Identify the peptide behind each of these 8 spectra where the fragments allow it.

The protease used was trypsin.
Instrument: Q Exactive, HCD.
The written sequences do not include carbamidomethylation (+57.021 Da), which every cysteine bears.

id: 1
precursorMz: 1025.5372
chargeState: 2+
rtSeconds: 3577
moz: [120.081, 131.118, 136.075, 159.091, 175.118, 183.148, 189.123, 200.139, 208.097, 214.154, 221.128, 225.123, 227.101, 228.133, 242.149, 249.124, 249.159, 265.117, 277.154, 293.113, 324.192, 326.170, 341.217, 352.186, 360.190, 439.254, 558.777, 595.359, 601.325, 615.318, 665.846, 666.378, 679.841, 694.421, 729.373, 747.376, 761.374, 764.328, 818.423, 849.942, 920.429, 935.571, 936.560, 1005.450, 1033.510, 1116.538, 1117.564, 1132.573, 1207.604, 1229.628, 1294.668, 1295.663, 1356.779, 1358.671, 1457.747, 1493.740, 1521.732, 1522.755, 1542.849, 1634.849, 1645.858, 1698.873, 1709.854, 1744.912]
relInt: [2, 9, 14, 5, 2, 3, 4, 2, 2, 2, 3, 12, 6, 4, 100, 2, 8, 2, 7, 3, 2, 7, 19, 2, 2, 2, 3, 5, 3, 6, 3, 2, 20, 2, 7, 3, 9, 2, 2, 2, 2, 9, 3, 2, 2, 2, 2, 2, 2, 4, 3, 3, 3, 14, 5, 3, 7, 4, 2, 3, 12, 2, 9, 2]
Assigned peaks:
ion	m/z
Y immonium	136.075
y(2)	189.123
int(QV-CO)	200.139
a(2)	214.154
b(2)-NH3	225.123
int(PE)	227.101
int(QV)	228.133
b(2)	242.149
int(YI-CO)	249.159
int(EY-CO)	265.117
int(YI)	277.154
int(EY)	293.113
b(3)-NH3	324.192
int(VPE)	326.170
b(3)	341.217
y(3)	352.186
int(PEVL)	439.254
int(PEVLR)	595.359
b(6)	666.378
b(15)²⁺	849.942
b(8)	935.571
y(11)-CH4SO	1207.604
y(15)-CH4SO	1645.858
b(15)	1698.873
y(15)	1709.854
y(16)-CH4SO	1744.912
Putative IDs: {"IQVPEVLRPYM(ox)GGLEYIG": "very likely"}

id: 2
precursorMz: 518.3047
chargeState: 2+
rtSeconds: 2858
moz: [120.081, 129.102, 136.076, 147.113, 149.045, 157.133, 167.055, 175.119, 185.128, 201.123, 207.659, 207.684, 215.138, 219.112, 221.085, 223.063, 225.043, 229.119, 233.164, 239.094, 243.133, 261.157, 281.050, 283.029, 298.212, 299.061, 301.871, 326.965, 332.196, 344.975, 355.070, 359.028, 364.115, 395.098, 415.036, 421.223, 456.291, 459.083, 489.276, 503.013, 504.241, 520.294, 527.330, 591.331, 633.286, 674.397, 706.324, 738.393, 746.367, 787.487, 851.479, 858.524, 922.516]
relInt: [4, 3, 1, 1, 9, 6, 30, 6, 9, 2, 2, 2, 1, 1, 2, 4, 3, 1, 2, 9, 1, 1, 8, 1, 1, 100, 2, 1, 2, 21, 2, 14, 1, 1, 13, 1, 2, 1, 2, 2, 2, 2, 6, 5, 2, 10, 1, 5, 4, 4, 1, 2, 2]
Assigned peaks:
ion	m/z
F immonium	120.081
a(2)	157.133
y(1)	175.119
b(2)	185.128
b(3)	298.212
y(3)	421.223
y(4)-CH4SO	456.291
y(4)	520.294
y(5)-CH4SO	527.330
y(5)	591.331
y(6)-CH4SO	674.397
y(6)	738.393
y(7)-CH4SO	787.487
y(7)	851.479
y(8)-CH4SO	858.524
y(8)	922.516
Putative IDs: {"IAIFAVVM(ox)R": "very likely"}

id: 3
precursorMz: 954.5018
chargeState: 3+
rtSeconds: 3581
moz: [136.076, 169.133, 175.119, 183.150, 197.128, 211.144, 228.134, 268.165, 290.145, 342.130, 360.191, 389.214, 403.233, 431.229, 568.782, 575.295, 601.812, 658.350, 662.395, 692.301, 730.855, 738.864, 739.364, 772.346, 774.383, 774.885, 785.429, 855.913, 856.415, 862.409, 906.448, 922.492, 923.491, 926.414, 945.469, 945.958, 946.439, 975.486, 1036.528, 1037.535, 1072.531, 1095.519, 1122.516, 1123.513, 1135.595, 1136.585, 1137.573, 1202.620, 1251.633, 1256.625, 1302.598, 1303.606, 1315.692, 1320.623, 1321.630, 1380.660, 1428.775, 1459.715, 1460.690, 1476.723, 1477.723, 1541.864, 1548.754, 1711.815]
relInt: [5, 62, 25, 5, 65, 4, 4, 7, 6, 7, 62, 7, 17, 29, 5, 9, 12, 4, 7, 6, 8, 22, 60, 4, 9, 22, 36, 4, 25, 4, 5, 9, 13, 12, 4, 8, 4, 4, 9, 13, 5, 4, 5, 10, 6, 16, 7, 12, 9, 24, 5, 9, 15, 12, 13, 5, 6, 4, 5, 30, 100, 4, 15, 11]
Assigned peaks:
ion	m/z
y(1)	175.119
b(2)	228.134
y(10)²⁺	568.782
b(11)²⁺	601.812
b(12)²⁺	658.350
b(6)	662.395
y(8)-CH4SO	862.409
y(8)	926.414
y(9)-CH4SO	975.486
b(11)	1202.620
y(12)-CH4SO	1256.625
y(12)-H2O	1302.598
y(12)-NH3	1303.606
b(12)	1315.692
y(12)	1320.623
y(12) iso1	1321.630
b(13)	1428.775
b(14)	1541.864
Putative IDs: {"VQALLHPNEEALILPSPISVEM(ox)SAMR": "likely", "VQALLHPNEEALILPSPISVEMSAM(ox)R": "long shot"}
Positional isomers that this scan does not fully resolve.

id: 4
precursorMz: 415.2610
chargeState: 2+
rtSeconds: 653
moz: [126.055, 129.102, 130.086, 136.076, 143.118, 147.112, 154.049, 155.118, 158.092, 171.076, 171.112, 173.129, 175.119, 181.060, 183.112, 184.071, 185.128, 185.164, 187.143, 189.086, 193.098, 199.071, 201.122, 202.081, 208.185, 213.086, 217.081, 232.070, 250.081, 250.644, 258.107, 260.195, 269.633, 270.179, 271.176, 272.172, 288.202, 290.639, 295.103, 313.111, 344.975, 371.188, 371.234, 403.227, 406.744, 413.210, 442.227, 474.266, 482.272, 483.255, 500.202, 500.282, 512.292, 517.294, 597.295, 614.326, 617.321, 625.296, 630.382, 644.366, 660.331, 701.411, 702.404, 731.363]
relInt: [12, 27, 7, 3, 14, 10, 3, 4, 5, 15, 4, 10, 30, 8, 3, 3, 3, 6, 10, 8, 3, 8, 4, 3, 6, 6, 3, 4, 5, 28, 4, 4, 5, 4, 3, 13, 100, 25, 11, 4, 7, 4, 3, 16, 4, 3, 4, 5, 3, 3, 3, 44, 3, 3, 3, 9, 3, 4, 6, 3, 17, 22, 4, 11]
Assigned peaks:
ion	m/z
y(1)-H2O	129.102
y(1)-NH3	130.086
y(1)	147.112
b(2)-NH3	183.112
y(2)	260.195
y(3)-NH3	371.234
p-NH3²⁺	406.744
y(4)	517.294
y(5)	630.382
y(6)	701.411
Putative IDs: {"KALEQLK": "very likely"}

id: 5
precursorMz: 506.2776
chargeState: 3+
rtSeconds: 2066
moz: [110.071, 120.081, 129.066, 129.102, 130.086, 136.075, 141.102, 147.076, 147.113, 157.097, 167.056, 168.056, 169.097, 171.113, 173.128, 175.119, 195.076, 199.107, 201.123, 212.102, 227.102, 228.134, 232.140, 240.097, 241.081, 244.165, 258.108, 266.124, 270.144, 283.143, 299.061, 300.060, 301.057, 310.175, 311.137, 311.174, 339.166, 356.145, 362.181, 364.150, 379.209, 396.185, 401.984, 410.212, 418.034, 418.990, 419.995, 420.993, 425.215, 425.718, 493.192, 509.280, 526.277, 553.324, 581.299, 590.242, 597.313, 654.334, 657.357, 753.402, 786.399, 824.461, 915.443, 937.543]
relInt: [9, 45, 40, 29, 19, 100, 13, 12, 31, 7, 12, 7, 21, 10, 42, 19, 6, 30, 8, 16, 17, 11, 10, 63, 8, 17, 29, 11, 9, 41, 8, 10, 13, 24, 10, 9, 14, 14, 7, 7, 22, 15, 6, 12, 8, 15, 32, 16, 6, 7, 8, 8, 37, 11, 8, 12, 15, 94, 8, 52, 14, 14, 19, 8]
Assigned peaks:
ion	m/z
H immonium	110.071
F immonium	120.081
y(1)-H2O	129.102
y(1)-NH3	130.086
Y immonium	136.075
y(1)	147.113
y(2)	244.165
int(TPA)	270.144
a(2)	283.143
b(2)	311.137
int(IHQ)	379.209
y(4)	509.280
y(10)²⁺	553.324
y(7)	824.461
y(8)	937.543
Putative IDs: {"YFTPALTTIHQPK": "near certain"}

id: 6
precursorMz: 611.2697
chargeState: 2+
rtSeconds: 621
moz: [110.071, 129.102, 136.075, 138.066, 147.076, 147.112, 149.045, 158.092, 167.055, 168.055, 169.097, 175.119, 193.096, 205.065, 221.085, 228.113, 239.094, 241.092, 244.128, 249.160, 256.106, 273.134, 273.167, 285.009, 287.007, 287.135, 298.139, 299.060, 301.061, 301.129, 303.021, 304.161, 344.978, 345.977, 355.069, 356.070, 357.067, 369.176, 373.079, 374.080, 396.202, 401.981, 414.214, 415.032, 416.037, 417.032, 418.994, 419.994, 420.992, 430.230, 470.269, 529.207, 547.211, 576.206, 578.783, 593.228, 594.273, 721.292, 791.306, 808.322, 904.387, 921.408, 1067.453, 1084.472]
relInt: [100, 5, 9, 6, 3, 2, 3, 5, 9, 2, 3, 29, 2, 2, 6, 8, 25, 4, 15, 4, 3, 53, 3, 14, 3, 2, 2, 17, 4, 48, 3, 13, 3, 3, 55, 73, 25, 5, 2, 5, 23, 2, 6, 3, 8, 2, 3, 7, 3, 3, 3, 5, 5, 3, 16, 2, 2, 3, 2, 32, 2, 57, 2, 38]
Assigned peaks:
ion	m/z
H immonium	110.071
Y immonium	136.075
y(1)-NH3	158.092
y(1)	175.119
a(2)	273.134
y(2)-NH3	287.135
b(2)	301.129
y(2)	304.161
b(3)-H2O	396.202
b(3)	414.214
y(4)-NH3	576.206
y(5)	721.292
y(6)	808.322
y(7)-NH3	904.387
y(7)	921.408
y(8)-NH3	1067.453
y(8)	1084.472
Putative IDs: {"HYISQCEER": "near certain"}

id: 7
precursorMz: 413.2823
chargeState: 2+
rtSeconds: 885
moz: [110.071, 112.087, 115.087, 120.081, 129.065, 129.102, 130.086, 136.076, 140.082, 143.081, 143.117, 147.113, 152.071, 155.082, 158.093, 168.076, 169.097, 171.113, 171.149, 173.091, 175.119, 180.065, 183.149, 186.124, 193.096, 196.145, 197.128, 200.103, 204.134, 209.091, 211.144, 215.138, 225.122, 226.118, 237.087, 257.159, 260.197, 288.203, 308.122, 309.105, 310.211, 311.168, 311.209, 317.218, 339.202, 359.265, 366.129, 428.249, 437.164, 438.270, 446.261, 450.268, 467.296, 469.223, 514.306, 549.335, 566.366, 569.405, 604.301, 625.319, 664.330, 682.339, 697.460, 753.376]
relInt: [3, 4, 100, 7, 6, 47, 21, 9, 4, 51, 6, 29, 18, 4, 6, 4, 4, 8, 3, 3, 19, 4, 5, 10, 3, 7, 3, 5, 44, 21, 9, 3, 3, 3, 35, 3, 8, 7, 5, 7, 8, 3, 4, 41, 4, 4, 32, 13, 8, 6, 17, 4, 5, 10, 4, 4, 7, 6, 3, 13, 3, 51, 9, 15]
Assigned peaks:
ion	m/z
y(1)-H2O	129.102
y(1)-NH3	130.086
y(1)	147.113
b(2)-NH3	169.097
b(2)	186.124
b(3)	257.159
y(2)	260.197
y(3)	359.265
b(5)-NH3	450.268
b(5)	467.296
b(6)-NH3	549.335
b(6)	566.366
y(5)	569.405
y(7)	697.460
Putative IDs: {"KGAPIVIK": "very likely"}

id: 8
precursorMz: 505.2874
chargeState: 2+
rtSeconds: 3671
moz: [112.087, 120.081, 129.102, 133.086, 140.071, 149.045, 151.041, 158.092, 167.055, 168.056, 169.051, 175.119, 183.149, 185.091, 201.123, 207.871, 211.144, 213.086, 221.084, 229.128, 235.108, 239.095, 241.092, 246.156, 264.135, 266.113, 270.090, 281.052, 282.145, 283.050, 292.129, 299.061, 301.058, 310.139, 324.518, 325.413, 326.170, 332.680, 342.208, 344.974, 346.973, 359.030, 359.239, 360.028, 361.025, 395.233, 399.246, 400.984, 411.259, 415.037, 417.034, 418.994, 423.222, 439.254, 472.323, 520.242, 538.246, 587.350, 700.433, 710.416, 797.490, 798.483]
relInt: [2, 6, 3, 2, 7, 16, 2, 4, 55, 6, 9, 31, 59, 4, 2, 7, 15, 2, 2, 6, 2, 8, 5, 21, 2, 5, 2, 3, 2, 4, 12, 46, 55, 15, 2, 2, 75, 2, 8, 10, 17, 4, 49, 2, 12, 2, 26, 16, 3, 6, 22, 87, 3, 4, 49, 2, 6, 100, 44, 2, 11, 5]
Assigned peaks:
ion	m/z
R-NH3 immonium	112.087
y(1)-NH3	158.092
y(1)	175.119
a(2)	185.091
b(2)	213.086
y(2)-NH3	229.128
y(2)	246.156
a(3)	282.145
b(3)-H2O	292.129
b(3)	310.139
int(PLD)	326.170
y(3)-NH3	342.208
y(3)	359.239
y(7)²⁺	399.246
b(4)	423.222
int(PLDI)	439.254
y(4)	472.323
b(5)-H2O	520.242
b(5)	538.246
y(5)	587.350
y(6)	700.433
y(7)	797.490
Putative IDs: {"(pyro)-QTPLDILAR": "near certain"}